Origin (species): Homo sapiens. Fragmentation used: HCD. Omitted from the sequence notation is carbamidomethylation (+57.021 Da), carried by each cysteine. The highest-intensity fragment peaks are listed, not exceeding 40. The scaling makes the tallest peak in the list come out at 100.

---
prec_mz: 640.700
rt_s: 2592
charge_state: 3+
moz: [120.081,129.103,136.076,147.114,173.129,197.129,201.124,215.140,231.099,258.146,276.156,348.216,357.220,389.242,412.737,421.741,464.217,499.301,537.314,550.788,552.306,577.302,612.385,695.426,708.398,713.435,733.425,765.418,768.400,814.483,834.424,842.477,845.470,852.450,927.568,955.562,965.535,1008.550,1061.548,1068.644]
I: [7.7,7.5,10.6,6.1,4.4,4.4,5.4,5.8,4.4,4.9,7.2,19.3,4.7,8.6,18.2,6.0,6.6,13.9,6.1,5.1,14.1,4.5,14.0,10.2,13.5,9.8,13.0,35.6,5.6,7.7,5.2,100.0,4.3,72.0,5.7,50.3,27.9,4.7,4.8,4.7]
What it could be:
1. RLTQLTEILSGGVYIEK [99%]
Elemental formula: C86H146N22O27
Share of listed intensity explained: 88%
From protein: Receptor tyrosine-protein kinase erbB-3 (ERBB3, P21860)
Protein positions: 135-151
Taxon: Homo sapiens
Residues whose order the peaks leave open: R1-Q4, G12-V13
Fragment assignments: 147.11 (y1), 276.16 (y2), 389.24 (y3), 552.31 (y4), 708.40 (y6), 765.42 (y7), 852.45 (y8), 965.54 (y9), 499.30 (b4), 612.39 (b5), 713.44 (b6), 357.22 (b6²⁺), 842.48 (b7), 421.74 (b7²⁺), 955.56 (b8), 1068.64 (b9), 129.10 (y1-H2O), 258.15 (y2-H2O), 695.43 (b6-H2O), 348.22 (b6-H2O²⁺), 412.74 (b7-H2O²⁺), 814.48 (a7), 927.57 (a8), 173.13 (internal LS-CO), 197.13 (internal LT-H2O), 201.12 (internal LS), 215.14 (internal LT), 231.10 (internal TE), 136.08 (Imm-Y)